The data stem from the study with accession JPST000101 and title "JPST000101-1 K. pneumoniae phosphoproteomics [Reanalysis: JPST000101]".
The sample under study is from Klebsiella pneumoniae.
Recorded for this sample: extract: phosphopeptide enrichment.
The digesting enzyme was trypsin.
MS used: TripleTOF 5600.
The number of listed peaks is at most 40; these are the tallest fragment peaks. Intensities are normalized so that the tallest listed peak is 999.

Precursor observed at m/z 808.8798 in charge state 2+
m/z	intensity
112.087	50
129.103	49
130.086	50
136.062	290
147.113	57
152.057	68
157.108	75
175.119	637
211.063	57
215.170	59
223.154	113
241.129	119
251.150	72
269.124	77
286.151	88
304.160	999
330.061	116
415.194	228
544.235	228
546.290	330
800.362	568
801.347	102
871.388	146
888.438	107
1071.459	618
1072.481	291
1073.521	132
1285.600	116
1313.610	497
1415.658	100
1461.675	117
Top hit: REEENAAAAEIEER
Match confidence: near certain, 99%
Modified residues: none | Calculated monoisotopic mass: 1615.7438 Da | Error: +0.8 ppm | Intensity explained: 75%
Ion assignments: 175.119: y1+, 304.160: y2+, 546.290: y4+, 888.438: y8+, 1073.521: y10+, 286.151: b2+, 415.194: b3+, 544.235: b4+, 800.362: b7+, 871.388: b8+, 1071.459: b10+, 1313.610: b12+, 157.108: y1-H2O+, 269.124: b2-NH3+, 1285.600: a12+, 112.087: imm R-NH3